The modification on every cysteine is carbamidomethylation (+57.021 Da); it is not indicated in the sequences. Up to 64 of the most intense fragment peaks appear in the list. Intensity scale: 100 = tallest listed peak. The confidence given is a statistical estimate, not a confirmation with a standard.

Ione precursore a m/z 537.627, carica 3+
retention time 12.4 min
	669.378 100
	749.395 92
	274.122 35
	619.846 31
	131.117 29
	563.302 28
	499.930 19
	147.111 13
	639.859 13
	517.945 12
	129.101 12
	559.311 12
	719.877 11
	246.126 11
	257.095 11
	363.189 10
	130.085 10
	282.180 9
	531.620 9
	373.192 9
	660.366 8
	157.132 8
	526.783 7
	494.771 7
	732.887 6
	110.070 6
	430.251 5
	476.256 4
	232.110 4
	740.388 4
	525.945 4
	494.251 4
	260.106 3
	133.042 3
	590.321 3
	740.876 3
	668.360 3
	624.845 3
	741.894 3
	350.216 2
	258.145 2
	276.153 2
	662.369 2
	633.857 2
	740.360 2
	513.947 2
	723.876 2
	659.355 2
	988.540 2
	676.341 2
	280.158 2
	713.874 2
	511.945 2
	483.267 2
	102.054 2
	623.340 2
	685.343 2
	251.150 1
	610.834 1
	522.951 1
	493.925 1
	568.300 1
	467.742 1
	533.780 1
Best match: unidentified
Neutral mass: 1609.859 Da

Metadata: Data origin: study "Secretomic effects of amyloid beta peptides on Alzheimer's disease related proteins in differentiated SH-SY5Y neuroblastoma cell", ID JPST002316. Organism(s): Homo sapiens. Recorded for this sample: strain: SH-SY5Y; material: culture medium (secretome); differentiation: retinoic acid and BDNF; dose: 100 µg/mL; medium: DMEM with 10% FBS; method: nanoLC ZenoTOF 7600 DDA. Protease: trypsin. Fragmentation = HCD.